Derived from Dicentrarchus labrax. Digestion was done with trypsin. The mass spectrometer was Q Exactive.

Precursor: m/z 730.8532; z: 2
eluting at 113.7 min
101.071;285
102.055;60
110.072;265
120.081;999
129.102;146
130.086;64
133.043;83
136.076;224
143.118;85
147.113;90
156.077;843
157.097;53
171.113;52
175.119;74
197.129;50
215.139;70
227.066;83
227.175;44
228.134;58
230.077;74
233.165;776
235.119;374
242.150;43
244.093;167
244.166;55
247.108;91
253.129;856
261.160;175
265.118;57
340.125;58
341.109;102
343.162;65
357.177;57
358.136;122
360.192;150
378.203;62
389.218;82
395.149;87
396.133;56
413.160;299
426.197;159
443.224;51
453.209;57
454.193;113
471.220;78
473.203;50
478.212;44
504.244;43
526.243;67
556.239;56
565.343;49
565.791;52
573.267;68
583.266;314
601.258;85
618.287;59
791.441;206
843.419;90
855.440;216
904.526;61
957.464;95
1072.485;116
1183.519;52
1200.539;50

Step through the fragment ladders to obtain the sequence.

The precursor m/z of 730.8532 at charge 2+ translates to a neutral mass of 1459.692 Da.

From a start of water plus a proton (19.018), the y ions read from the C-terminal end:
y1 156.077: +137.059 = H
y2 253.129: +97.052 = P
y3 413.160: +160.031 = C(+57.02)
y4 526.243: +113.083 = L/I
y5 583.266: +57.023 = G
y7 843.419: +260.153 = tentatively F + L/I, order unknown
y8 957.464: +114.045 = N
y9 1072.485: +115.021 = D
y10 1200.539: +128.054 = Q
Remaining mass between the last y ion and MH+: 260.16 = tentatively F + L/I, order unknown

The b ladder begins at 1.007 (a proton) and is read from the N-terminus:
b2 261.160: +260.153 = tentatively F + L/I, order unknown
b3 389.218: +128.058 = Q
b4 504.244: +115.026 = D
b5 618.287: +114.043 = N

Combined: <260.153>QDN<260.153>GLC(cam)PH. These steps give only the mass of each gap. L stands for leucine or isoleucine, which have the same mass.

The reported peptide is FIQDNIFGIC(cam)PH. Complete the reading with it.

Gap 260.153 -> FI (260.152)
Gap 260.153 -> IF (260.152)
Its calculated mass is 1459.692 Da, and the precursor gives 1459.692.

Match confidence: 99%
Explained peaks: 156.08 -> y1 | 253.13 -> y2 | 413.16 -> y3 | 526.24 -> y4 | 583.27 -> y5 | 843.42 -> y7 | 957.46 -> y8 | 1072.49 -> y9 | 1200.54 -> y10 | 261.16 -> b2 | 389.22 -> b3 | 504.24 -> b4 | 618.29 -> b5 | 235.12 -> y2-H2O | 395.15 -> y3-H2O | 1183.52 -> y10-NH3 | 601.26 -> b5-NH3 | 233.17 -> a2 | 143.12 -> internal GI-CO | 171.11 -> internal GI | 228.13 -> internal NI | 230.08 -> internal DN | 242.15 -> internal IQ | 244.09 -> internal QD | 343.16 -> internal DNI | 357.18 -> internal IQD | 358.14 -> internal QDN | 471.22 -> internal IQDN | 478.21 -> internal FGIC(cam) | 101.07 -> imm(Q) | 110.07 -> imm(H) | 120.08 -> imm(F) | 133.04 -> imm(C(cam))